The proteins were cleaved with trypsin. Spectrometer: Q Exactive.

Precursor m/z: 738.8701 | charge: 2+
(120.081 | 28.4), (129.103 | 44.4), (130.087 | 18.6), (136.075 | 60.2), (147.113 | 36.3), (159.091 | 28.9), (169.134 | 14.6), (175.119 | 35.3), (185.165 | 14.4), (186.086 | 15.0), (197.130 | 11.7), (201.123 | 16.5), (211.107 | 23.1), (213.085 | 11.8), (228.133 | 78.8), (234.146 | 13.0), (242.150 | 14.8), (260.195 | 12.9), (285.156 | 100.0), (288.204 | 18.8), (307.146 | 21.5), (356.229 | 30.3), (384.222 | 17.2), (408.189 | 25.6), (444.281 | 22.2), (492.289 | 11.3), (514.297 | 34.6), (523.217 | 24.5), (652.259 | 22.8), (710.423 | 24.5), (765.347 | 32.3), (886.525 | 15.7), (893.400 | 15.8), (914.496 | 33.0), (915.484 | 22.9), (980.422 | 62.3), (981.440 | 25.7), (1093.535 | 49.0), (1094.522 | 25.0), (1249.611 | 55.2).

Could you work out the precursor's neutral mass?
1475.726 Da, calculated as (m/z − 1.00728) × 2.

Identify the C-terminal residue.
Lysine, K.

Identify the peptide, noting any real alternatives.
1) VQGVISQLEDTC(+57.02)K (high)

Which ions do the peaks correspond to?
147.113 is y1, 307.146 is y2, 408.189 is y3, 523.217 is y4, 652.259 is y5, 765.347 is y6, 893.400 is y7, 980.422 is y8, 1093.535 is y9, 1249.611 is y11, 228.133 is b2, 285.156 is b3, 384.222 is b4, 129.103 is y1-18, 130.087 is y1-17, 211.107 is b2-17, 356.229 is a4, 186.086 is internal QG, 201.123 is internal IS, 242.150 is internal QL

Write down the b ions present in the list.
b2, b3 and b4.

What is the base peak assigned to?
That's b3 at m/z 285.156, in other words the first 3 residues (VQG), charge 1+.